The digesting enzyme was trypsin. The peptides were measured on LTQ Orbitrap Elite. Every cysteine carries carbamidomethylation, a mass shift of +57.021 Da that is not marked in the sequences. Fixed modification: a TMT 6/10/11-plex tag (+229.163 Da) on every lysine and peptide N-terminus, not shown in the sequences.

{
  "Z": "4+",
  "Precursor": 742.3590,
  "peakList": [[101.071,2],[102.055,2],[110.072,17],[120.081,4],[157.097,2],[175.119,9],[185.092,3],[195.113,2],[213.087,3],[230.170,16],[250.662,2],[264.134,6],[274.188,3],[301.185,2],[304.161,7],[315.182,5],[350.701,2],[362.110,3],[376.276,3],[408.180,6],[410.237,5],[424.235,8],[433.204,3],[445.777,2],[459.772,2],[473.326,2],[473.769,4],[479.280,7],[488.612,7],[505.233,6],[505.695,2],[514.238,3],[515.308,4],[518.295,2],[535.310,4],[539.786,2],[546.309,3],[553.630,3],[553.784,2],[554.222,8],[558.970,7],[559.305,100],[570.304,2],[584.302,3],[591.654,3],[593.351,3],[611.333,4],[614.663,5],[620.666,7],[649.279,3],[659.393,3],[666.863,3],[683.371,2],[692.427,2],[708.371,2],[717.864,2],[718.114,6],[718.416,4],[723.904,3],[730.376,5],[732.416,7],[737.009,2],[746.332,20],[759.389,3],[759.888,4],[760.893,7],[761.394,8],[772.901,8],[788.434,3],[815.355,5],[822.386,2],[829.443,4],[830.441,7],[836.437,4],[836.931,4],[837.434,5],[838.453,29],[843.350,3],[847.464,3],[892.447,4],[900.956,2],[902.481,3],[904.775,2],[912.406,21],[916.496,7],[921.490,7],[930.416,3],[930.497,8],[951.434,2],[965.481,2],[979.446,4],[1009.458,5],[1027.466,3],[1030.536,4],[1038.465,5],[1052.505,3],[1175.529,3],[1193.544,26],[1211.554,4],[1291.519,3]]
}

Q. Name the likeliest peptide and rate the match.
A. RNEAFVCKPDPSPPS[Phospho]PSEEER
Confidence: almost certain

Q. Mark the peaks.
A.
m/z 559.305: b(10)³⁺
m/z 838.453: b(10)²⁺
m/z 1193.544: y(11)-H3PO4
m/z 912.406: y(8)-H3PO4
m/z 746.332: y(6)
m/z 230.170: tag ion
m/z 175.119: y(1)
m/z 554.222: y(9)²⁺
m/z 930.497: b(12)²⁺
m/z 424.235: b(5)²⁺
m/z 921.490: b(12)-H2O²⁺
m/z 620.666: b(12)³⁺
m/z 732.416: b(8)²⁺
m/z 488.612: b(8)³⁺
m/z 304.161: y(2)
m/z 830.441: b(5)-NH3
m/z 505.233: y(9)-H3PO4²⁺
m/z 408.180: y(7)-H3PO4²⁺
m/z 718.114: precursor-H3PO4⁴⁺ M+1
m/z 730.376: int CKPD
m/z 1009.458: y(9)-H3PO4
m/z 315.182: b(3)²⁺
m/z 815.355: y(7)-H3PO4
m/z 473.769: b(6)²⁺
m/z 120.081: F immonium
m/z 362.110: int PPS[Phospho]
m/z 213.087: int PD
m/z 433.204: y(3)
m/z 185.092: int PS
m/z 591.654: b(11)³⁺
m/z 723.904: b(8)-NH3²⁺
m/z 847.464: b(5)
m/z 649.279: y(5)
m/z 1291.519: y(11)
m/z 683.371: b(4)-NH3
m/z 553.784: b(7)²⁺
m/z 505.695: y(8)²⁺
m/z 717.864: precursor-H3PO4⁴⁺
m/z 518.295: int CK
m/z 350.701: b(4)²⁺
m/z 195.113: int PP
m/z 157.097: int PS-CO
m/z 102.055: E immonium
m/z 250.662: b(2)²⁺

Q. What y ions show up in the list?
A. y1, y2, y3, y5, y6, y8, y9 and y11.

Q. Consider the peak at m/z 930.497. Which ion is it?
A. The peak at m/z 930.497 is b(12)²⁺: the first 12 residues (RNEAFVCKPDPS), charge 2+.

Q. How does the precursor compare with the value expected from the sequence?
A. Using the theoretical m/z of 742.3584, one obtains an error of +0.7 ppm.